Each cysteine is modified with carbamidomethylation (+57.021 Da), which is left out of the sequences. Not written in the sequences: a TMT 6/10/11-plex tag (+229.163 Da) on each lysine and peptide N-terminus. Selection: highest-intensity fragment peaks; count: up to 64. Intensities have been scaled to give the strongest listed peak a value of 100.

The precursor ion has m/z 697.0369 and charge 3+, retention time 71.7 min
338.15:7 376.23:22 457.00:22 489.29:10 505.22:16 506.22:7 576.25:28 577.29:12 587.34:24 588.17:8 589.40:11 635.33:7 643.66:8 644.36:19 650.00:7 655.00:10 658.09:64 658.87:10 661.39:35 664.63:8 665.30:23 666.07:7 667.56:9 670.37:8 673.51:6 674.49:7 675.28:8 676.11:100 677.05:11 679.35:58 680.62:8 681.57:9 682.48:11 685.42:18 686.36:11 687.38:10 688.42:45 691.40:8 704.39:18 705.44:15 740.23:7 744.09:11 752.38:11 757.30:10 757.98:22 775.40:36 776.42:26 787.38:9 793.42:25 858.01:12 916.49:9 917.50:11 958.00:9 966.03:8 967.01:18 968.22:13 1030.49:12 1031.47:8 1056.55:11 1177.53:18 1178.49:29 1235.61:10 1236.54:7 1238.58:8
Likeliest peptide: IEDTVENFHAQAEK
Match probability: 99%
Theoretical neutral mass: 2088.0893 Da; Cleavages seen: 11 of 13; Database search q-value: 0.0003; Species: Homo sapiens
Ions assigned: y1 (376.23), y2 (505.22), y2 isotope (506.22), y3 (576.25), y3 isotope (577.29), b3 or y8^2+ (587.34), b8^2+ (589.40), b9^2+ (658.09), b4-H2O (670.37), b4 (688.42), y4 (704.39), y11^2+ (752.38), b11^2+ or y5-H2O (757.30), y5 (775.40), b5 (787.38), b6 (916.49), b7 (1030.49), b7 isotope (1031.47), b8 (1177.53)

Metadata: The sample originates from Homo sapiens. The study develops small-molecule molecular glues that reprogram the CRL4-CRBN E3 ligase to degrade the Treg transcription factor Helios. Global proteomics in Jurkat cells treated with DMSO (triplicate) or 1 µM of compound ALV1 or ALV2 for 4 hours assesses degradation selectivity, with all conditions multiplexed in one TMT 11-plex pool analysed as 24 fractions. The sample: run type: fraction series; strain: Jurkat; material: cells; health: T-cell acute lymphoblastic leukemia cell line; time: 4 hours; tmt channels: vehicle (DMSO) x3, ALV1 1 µM, ALV2 1 µM; fraction: 5. Digest: trypsin. Fragment spectra were generated by CID and measured on Orbitrap Fusion Lumos. Expect fragment mass errors of up to 0.5 m/z.